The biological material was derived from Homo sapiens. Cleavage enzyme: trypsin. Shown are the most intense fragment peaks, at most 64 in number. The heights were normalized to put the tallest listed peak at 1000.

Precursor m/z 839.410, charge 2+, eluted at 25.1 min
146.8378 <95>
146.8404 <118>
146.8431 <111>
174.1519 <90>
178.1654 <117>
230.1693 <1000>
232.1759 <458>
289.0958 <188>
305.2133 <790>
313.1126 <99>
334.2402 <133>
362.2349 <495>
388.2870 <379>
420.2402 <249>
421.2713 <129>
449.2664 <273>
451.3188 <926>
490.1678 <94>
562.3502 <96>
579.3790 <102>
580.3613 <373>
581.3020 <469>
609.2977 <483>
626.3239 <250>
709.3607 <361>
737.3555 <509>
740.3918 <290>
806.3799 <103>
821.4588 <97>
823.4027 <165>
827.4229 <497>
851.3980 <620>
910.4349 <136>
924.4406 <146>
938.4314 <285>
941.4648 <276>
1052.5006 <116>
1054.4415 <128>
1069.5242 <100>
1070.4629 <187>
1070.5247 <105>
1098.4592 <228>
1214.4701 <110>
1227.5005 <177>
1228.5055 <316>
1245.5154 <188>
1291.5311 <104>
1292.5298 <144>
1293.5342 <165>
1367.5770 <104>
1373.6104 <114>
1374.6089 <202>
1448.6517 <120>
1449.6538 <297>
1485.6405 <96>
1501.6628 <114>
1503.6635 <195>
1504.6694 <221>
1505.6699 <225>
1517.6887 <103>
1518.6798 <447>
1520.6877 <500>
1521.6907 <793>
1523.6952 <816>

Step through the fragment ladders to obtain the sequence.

Converting the precursor at m/z 839.410 (2+) to neutral mass gives 1676.805 Da.

With water plus a proton (19.018) as the starting point, the y ladder from the C-terminus reads:
y1 451.3188: +432.3010 = K(+304.21)
y2 580.3613: +129.0425 = E
y3 740.3918: +160.0305 = C(+57.02)
y4 827.4229: +87.0311 = S
y5 941.4648: +114.0419 = N
y6 1069.5242: +128.0594 = Q
Remaining mass between the last y ion and MH+: 608.29 = a gap, not read here

From the N-terminus, the b series, with one proton (1.007) as its origin:
b1 362.2349: +361.2276 = G with the terminal +304.21
b2 449.2664: +87.0315 = S
b3 609.2977: +160.0313 = C(+57.02)
b4 737.3555: +128.0578 = Q
b5 851.3980: +114.0425 = N
b6 938.4314: +87.0334 = S
b7 1098.4592: +160.0278 = C(+57.02)
b8 1227.5005: +129.0413 = E
Remaining mass between the last b ion and MH+ - H2O: 432.30 = K(+304.21)

It matches [TMTpro]-GSC[Carbamidomethyl]QNSC[Carbamidomethyl]EK[TMTpro], which is 1676.811 Da by calculation.

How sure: very strong, 99%
Annotated peaks:
- 451.3188: y1+
- 580.3613: y2+
- 740.3918: y3+
- 827.4229: y4+
- 941.4648: y5+
- 1069.5242: y6+
- 362.2349: b1+
- 449.2664: b2+
- 609.2977: b3+
- 737.3555: b4+
- 851.3980: b5+
- 938.4314: b6+
- 1098.4592: b7+
- 1227.5005: b8+
- 562.3502: y2-H2O+
- 924.4406: y5-NH3+
- 1052.5006: y6-NH3+
- 334.2402: a1+
- 421.2713: a2+
- 581.3020: a3+
- 709.3607: a4+
- 823.4027: a5+
- 910.4349: a6+
- 1070.4629: a7+
- 490.1678: internal-SC[Carbamidomethyl]QN
- 305.2133: intact tag
- 1070.5247: y6+ isotope